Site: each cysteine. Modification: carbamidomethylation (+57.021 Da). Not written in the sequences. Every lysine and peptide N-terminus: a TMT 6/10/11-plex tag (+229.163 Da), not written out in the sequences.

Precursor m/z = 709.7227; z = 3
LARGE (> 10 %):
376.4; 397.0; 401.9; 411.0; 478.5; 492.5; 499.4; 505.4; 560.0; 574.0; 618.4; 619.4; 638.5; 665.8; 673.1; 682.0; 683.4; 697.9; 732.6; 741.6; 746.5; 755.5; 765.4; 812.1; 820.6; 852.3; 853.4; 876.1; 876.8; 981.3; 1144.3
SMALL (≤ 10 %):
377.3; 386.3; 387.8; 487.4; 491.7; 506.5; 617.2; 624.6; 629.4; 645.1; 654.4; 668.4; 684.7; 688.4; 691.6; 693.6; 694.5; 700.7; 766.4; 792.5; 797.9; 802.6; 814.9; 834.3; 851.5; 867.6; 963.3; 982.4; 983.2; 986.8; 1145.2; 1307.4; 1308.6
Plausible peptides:
  GVLPSHYYESFLEK (confidence 0.99)
Mods: only the fixed ones
Monoisotopic mass: 2126.1454 Da
Precursor mass error: +0.4 ppm
Explained intensity: 75%
Backbone bonds with an ion: 11 of 13
Protein match: Signal-transducing adaptor protein 2 (STAP2, Q9UGK3)
Position in protein: 15-28
Organism: Homo sapiens
Observed mass: 2126.146 Da
Ion assignments:
y1+	376.4
y1+ M+1	377.3
b2+	386.3
b6++	411.0
y2-H2O+	487.4
b7++	492.5
b3+	499.4
y2+	505.4
y2+ M+1	506.5
b8++	574.0
y3+	618.4
y3+ M+1	619.4
b9-H2O++	629.4
b9++	638.5
y8++	654.4
b10-H2O++	673.1
b10++	682.0
b5+	683.4
b11-H2O++	746.5
b11++	755.5
y4+	765.4
b12++	812.1
y11++	814.9
b6+	820.6
y5+	852.3
y5+ M+1	853.4
b13++	876.8
y6+	981.3
y6+ M+1	982.4

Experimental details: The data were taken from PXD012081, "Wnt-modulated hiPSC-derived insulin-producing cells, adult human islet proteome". The sample under study is from Homo sapiens. The digestion used trypsin. Instrument: Orbitrap Fusion (fragmentation by CID). Fragment m/z values are accurate only to about 0.5.